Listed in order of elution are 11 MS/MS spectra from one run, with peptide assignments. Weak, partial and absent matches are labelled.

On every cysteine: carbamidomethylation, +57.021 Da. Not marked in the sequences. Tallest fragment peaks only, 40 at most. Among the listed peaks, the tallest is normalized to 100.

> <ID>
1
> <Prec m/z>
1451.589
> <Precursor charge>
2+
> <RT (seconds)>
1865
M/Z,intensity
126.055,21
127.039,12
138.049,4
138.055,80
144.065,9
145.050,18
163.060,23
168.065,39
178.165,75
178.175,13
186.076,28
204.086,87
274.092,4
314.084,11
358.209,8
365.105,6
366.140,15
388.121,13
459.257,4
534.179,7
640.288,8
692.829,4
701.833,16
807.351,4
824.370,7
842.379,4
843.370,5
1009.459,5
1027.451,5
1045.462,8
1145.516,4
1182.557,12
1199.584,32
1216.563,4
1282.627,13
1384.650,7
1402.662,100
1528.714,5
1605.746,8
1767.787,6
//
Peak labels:
- y3, 358.209
- y4, 459.257
- b6, 640.288
- b8, 842.379
- b8-H2O, 824.370
- oxonium HexNAc fragment, 138.055
- oxonium HexNAc fragment, 144.065
- oxonium HexNAc-2H2O, 168.065
- oxonium HexNAc-H2O, 186.076
- oxonium HexNAc, 204.086
- oxonium HexHexNAc, 366.140
- Y1++, 701.833
- Y0, 1199.584
- Y1, 1402.662
- Y2, 1605.746
- Y3, 1767.787
Peptide: SVAHN[Glycan:HexNAc2Hex8]MTTPNK
Confidence in the match: fairly confident, 90%
Other possibilities: -
Calculated monoisotopic mass: 2901.1578 Da | Observed mass: 2901.163 Da

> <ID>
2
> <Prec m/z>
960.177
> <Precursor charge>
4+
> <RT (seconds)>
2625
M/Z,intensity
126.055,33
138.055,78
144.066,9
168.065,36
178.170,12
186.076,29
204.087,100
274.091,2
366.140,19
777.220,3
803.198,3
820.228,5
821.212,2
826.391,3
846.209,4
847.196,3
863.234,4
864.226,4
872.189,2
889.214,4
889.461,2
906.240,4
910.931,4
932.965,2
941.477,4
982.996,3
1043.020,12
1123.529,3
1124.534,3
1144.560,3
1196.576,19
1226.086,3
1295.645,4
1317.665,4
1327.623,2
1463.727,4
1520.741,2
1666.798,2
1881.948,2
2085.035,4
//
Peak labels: none
Peptide: no peptide assigned
Observed mass: 3836.679 Da

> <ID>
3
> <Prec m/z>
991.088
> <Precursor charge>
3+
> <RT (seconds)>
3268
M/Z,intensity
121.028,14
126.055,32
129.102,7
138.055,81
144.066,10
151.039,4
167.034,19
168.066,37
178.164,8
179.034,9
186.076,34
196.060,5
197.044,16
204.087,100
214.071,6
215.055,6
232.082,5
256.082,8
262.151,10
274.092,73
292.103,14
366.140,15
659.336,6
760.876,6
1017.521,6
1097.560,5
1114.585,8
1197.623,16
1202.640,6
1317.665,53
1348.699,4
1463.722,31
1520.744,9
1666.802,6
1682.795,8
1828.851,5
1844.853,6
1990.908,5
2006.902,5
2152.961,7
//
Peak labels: none
Peptide: no confident match
Observed mass: 2970.242 Da

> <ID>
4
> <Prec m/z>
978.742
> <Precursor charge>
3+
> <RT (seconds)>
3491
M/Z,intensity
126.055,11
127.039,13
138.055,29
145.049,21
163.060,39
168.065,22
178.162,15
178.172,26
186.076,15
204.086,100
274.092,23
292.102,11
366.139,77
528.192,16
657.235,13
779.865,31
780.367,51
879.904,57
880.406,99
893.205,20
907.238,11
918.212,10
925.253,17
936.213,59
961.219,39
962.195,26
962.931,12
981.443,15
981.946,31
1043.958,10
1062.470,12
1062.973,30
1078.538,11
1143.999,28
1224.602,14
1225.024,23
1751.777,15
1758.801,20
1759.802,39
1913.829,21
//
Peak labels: none
Peptide: unassigned
Observed mass: 2933.204 Da

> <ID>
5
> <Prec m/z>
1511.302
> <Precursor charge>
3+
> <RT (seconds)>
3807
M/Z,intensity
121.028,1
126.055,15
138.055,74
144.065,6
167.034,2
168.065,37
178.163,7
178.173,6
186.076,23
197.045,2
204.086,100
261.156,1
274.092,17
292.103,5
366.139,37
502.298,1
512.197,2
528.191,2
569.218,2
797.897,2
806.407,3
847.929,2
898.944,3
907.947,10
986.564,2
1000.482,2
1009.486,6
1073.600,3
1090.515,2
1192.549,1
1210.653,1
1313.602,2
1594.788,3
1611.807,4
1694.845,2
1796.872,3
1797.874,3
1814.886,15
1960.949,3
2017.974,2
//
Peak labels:
- y2, 261.156
- y4, 502.298
- y10, 986.564
- y11, 1073.600
- y12, 1210.653
- oxonium HexNAc fragment, 138.055
- oxonium HexNAc fragment, 144.065
- oxonium HexNAc-2H2O, 168.065
- oxonium HexNAc-H2O, 186.076
- oxonium HexNAc, 204.086
- oxonium NeuAc-H2O, 274.092
- oxonium NeuAc, 292.103
- oxonium HexHexNAc, 366.139
- oxonium HexHexNAcFuc, 512.197
- oxonium Hex2HexNAc, 528.191
- Y0++, 806.407
- Y1++, 907.947
- Y2++, 1009.486
- Y3++, 1090.515
- Y0, 1611.807
- Y1, 1814.886
- Y1+Fuc, 1960.949
- Y2, 2017.974
Peptide: EASNHSSGAGLVQINK plus an N-glycan near 2920 Da; its composition is open
Confidence in the match: fairly confident, 90%
Other possibilities: -
Observed mass: 4530.884 Da

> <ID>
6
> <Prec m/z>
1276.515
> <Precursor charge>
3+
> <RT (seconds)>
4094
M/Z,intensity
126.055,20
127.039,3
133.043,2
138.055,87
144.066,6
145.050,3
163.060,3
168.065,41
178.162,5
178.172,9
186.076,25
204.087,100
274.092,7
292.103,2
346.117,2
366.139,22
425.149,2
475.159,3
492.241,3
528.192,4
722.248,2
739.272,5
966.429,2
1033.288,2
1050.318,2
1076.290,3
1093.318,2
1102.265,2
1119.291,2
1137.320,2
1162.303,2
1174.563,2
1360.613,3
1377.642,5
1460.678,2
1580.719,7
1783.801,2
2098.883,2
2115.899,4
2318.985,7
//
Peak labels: none
Peptide: no confident match
Observed mass: 3826.523 Da

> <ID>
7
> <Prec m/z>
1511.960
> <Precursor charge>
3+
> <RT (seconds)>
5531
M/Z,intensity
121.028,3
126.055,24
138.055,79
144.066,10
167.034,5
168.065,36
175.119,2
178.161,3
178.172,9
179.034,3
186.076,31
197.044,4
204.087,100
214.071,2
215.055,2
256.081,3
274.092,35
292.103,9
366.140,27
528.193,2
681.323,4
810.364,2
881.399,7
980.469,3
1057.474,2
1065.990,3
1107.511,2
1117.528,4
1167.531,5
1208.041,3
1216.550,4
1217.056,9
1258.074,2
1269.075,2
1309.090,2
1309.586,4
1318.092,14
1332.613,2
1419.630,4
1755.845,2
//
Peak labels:
- y1, 175.119
- y5, 681.323
- y6, 810.364
- y7, 881.399
- y8, 980.469
- y9, 1117.528
- y11, 1332.613
- y19++, 1065.990
- y19-NH3++, 1057.474
- oxonium HexNAc fragment, 138.055
- oxonium HexNAc fragment, 144.066
- oxonium HexNAc-2H2O, 168.065
- oxonium HexNAc-H2O, 186.076
- oxonium HexNAc, 204.087
- oxonium HexHexNAc, 366.140
- oxonium Hex2HexNAc, 528.193
- Y0++, 1216.550
- Y1++, 1318.092
- Y2++, 1419.630
- Y0++ iso1, 1217.056
Peptide: SDVPNTSPNSTSQHVAEFETER, glycosylated (about 2102 Da of glycan, composition uncertain)
Confidence in the match: fairly confident, 90%
Other possibilities: -
Observed mass: 4532.858 Da

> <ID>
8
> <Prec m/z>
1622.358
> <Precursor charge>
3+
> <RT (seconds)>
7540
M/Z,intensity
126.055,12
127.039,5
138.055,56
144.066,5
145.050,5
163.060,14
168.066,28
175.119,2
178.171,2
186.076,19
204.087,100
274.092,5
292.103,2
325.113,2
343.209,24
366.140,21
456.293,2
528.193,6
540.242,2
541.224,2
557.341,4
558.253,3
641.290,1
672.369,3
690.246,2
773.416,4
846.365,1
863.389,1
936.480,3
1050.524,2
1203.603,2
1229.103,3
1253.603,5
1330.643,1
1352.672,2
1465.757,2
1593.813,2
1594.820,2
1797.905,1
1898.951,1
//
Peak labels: none
Peptide: none found
Observed mass: 4864.052 Da

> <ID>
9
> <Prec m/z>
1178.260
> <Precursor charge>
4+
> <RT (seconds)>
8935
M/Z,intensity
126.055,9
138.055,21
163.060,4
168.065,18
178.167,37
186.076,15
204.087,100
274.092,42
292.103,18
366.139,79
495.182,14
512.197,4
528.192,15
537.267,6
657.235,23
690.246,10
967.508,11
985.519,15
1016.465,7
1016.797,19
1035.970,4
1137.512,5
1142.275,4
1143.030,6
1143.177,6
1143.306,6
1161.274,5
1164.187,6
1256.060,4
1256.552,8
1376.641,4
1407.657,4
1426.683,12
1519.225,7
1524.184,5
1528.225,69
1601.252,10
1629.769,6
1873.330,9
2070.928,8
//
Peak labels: none
Peptide: no reliable match
Observed mass: 4709.011 Da

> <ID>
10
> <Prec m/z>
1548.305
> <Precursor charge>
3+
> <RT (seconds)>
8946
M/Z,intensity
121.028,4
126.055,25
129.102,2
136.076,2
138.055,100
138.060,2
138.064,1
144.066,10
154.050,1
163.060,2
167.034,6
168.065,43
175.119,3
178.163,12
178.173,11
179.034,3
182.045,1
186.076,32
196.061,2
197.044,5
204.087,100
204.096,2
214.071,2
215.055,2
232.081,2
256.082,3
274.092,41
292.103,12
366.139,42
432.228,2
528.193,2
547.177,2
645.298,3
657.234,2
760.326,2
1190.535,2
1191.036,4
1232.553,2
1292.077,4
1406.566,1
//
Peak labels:
- y1, 175.119
- y5, 645.298
- y6, 760.326
- y12, 1406.566
- oxonium HexNAc fragment, 138.055
- oxonium HexNAc fragment, 144.066
- oxonium HexNAc-2H2O, 168.065
- oxonium HexNAc-H2O, 186.076
- oxonium HexNAc, 204.087
- oxonium NeuAc-H2O, 274.092
- oxonium NeuAc, 292.103
- oxonium HexHexNAc, 366.139
- oxonium Hex2HexNAc, 528.193
- oxonium HexHexNAcNeuAc, 657.234
- Y0++, 1190.535
- Y1++, 1292.077
- imm. Y, 136.076
- Y0++ iso1, 1191.036
Peptide: FKLDWLGNCSGLNDDSYGYR with an N-glycan of about 2263 Da, composition not settled
Confidence in the match: fairly confident, 90%
Other possibilities: -
Observed mass: 4641.893 Da

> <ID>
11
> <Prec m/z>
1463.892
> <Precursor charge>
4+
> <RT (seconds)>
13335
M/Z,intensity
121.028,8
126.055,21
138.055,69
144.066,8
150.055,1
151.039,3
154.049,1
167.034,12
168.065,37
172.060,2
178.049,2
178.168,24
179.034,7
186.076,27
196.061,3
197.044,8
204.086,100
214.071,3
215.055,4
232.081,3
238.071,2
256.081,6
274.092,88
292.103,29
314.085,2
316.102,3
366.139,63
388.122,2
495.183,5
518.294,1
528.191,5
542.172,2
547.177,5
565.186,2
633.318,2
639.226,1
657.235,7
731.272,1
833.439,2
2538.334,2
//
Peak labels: none
Peptide: no confident match
Observed mass: 5851.539 Da

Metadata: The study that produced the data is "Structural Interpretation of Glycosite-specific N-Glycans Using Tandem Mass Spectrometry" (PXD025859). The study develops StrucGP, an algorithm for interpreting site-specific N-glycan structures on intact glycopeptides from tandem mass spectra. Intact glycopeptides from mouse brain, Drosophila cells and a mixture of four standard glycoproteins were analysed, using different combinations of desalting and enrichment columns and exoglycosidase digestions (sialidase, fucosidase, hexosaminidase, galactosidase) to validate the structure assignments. The enzyme used for digestion was trypsin. These are HCD spectra acquired on Orbitrap Fusion Lumos.